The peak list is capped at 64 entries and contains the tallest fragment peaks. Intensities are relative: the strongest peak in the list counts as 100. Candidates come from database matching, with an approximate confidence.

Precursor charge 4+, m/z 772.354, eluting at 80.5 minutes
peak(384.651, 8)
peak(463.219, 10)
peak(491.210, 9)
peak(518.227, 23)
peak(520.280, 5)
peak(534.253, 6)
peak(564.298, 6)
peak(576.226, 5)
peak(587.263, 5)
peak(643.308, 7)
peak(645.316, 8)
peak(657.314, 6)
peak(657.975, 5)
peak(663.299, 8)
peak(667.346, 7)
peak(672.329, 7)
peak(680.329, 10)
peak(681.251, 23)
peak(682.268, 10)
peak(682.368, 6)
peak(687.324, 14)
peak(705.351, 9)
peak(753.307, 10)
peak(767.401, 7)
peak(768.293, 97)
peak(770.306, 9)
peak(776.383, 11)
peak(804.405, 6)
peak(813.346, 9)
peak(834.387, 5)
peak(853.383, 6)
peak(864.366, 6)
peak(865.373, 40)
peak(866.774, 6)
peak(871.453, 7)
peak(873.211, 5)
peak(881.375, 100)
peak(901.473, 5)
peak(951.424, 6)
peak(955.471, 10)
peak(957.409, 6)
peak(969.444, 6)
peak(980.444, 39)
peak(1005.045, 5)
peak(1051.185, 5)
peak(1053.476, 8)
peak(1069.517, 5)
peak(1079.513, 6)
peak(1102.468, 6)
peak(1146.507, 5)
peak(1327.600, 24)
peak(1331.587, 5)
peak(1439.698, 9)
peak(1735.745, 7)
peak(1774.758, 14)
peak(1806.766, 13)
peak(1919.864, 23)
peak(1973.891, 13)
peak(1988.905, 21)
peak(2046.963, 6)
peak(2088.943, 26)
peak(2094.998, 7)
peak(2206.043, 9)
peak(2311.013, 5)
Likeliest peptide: ALYDAELSQM(+15.99)QTHISDTSVVLSM(+31.99)DNNR, probability 35%
Precursor neutral mass: 3085.387 Da
Annotated peaks:
- y6++, 384.65
- b4, 463.22
- y4, 518.23
- b5, 534.25
- b6, 663.30
- y5, 681.25
- y6, 768.29
- b7, 776.38
- y7, 881.38
- y8, 980.44
- y9, 1079.51
- b19-H2O, 2088.94
- b20, 2206.04
- y20, 2311.01

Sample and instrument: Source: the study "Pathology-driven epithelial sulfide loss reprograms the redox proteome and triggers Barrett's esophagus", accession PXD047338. Derived from Homo sapiens. Sample conditions: material: esophageal biopsy. The peptides come from proteins digested with trypsin. Spectra were acquired on timsTOF Pro 2.